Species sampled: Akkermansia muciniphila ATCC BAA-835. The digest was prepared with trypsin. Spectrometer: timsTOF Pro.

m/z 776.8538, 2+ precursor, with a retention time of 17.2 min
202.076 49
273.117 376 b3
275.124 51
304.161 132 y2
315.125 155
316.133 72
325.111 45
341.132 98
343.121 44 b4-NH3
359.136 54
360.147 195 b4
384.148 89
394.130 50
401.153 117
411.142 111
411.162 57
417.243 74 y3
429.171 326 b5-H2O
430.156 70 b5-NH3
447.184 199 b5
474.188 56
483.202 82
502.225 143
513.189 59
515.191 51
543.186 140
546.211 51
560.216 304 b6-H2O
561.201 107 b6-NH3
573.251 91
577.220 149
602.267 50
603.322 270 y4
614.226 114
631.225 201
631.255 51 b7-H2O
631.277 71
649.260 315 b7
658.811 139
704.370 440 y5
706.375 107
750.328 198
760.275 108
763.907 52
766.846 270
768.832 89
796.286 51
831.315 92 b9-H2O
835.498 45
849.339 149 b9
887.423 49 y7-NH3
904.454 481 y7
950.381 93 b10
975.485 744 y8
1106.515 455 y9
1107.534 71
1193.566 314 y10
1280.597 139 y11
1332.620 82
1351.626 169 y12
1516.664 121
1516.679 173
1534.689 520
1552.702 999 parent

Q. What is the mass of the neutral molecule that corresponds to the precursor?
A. 1551.693 Da. Working: subtract the proton mass 1.00728 from the m/z, then multiply by 2.

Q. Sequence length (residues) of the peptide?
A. Residues: 14.

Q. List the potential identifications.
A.
1. SNASSMAEATWLER: 99%

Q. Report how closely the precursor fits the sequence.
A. The expected m/z is 776.8567, making the error -3.7 ppm.